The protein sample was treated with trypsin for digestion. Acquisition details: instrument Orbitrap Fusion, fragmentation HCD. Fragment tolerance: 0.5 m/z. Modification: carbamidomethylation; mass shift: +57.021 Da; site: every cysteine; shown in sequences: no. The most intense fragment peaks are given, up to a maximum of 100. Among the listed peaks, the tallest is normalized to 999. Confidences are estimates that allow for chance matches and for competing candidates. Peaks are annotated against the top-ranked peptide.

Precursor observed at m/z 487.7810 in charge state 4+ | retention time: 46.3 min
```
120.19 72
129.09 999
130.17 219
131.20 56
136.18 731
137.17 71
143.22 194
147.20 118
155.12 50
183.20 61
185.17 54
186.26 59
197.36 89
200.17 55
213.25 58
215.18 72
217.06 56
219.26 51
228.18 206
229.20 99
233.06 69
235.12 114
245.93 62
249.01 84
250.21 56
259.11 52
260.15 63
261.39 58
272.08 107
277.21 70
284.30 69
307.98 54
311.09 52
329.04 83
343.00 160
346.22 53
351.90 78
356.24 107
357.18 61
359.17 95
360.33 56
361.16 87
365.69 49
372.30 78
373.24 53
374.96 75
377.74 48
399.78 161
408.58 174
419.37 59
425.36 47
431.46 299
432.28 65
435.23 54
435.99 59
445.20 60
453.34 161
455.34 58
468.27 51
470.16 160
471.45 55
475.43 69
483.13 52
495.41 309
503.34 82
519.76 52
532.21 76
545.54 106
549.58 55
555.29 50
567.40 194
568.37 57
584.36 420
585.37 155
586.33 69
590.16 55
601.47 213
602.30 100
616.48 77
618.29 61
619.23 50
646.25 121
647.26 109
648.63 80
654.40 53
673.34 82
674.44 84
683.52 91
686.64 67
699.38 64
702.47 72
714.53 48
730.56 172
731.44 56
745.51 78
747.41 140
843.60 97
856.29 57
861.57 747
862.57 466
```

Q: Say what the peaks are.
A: [(120.19, "immonium F"), (129.09, "y1-H2O or b3++"), (136.18, "immonium Y"), (147.20, "y1"), (200.17, "b2"), (260.15, "y2"), (356.24, "b4"), (361.16, "y3"), (470.16, "b5"), (495.41, "y9++"), (503.34, "y5"), (584.36, "b6"), (585.37, "b6 iso1"), (601.47, "y11++ or b17+++"), (747.41, "b7"), (861.57, "y8"), (862.57, "y8 iso1")]

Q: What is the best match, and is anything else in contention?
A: KAGVNNYIVKPFNAATLK
How sure: 0.99

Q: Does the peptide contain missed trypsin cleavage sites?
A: 1 in total, after K1.